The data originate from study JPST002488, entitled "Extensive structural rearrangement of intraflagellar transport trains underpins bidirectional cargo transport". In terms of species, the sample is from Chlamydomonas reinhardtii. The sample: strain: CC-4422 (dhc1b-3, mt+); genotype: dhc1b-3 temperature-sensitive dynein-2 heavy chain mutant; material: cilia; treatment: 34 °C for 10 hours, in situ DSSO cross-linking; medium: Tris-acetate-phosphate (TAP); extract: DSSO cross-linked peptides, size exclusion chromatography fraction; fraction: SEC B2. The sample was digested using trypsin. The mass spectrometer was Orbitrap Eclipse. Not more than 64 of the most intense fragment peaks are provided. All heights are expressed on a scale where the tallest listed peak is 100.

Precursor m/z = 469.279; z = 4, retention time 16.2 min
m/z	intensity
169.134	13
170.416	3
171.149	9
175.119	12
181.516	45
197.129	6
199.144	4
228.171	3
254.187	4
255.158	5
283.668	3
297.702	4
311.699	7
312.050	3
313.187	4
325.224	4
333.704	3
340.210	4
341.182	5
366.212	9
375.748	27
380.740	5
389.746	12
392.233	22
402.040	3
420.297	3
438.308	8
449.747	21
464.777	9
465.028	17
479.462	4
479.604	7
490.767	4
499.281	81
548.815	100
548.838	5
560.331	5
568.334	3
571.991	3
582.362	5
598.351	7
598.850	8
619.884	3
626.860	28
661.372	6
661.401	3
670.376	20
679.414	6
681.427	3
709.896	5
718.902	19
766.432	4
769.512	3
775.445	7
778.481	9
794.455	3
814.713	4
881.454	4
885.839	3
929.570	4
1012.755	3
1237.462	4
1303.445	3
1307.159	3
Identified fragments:
mz,ion
169.13,a2
171.15,int(VV-28)
175.12,y1
197.13,b2
199.14,int(VV)
228.17,int(VK)
311.70,b6^2
325.22,b3
340.21,b7^2
341.18,int(PSGV)
366.21,y9^3
380.74,b8-18^2
389.75,b8^2
392.23,y6^2
420.30,b4-18
438.31,b4
449.75,y7^2
464.78,precursor-18^4
465.03,precursor-17^4
479.60,y13^3
490.77,y8-17^2
499.28,y8^2
548.82,y9^2
598.35,y10^2
598.85,y10^2 iso1
626.86,y11^2
661.37,y12-18^2
661.40,b7-18
670.38,y12^2
679.41,b7
709.90,y13-18^2
718.90,y13^2
766.43,y6-17
775.45,y14^2
778.48,b8
881.45,y7-17
Suggested sequence: PVKLPSGVVVDRPNIQR (0.99)
Modifications: none | Molecular formula: C83H144N26O23 | Calculated mass: 1873.0898 Da | Protein: RING-type E3 ubiquitin transferase (CHLRE_09g398350v5, A0A2K3DD15) | Order not shown by the fragments: P1-V2, R12-Q16